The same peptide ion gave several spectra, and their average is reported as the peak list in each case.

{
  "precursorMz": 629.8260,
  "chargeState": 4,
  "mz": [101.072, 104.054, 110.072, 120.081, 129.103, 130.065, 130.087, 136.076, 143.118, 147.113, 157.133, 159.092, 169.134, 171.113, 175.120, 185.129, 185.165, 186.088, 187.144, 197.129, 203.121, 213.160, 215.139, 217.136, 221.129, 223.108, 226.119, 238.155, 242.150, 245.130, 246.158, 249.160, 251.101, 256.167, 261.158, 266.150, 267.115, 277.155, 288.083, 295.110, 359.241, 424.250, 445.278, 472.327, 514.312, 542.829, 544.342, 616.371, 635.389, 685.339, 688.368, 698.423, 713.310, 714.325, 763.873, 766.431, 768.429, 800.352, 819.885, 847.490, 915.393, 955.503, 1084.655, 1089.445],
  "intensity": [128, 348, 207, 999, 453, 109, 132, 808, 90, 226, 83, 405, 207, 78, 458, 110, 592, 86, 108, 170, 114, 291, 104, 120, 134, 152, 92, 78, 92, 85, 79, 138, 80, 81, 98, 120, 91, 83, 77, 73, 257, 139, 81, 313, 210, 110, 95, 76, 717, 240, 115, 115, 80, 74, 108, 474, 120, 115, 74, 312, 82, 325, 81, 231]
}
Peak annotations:
175.120	y1 +R
685.339	y5
800.352	y6 +D
915.393	y7 +D
1089.445	y9 +SS
1084.655	b10
542.829	b10 2+
616.371	b11 2+ +F
242.150	internal-AGL
101.072	immonium Q
120.081	immonium F
136.076	immonium Y
Assignment: KVKPQVYAGLFPVSSDDYEAFR (probable)
PTMs: none
Monoisotopic mass: 2515.2747 Da
Explained intensity: 27%
From protein: Elongation factor 4 (lepA, P60785)
Organism: Escherichia coli
Order taken from the database: K1-L10, P12-V13, Y18-F21

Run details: The sample is from Escherichia coli. For these spectra the fragmentation method was HCD.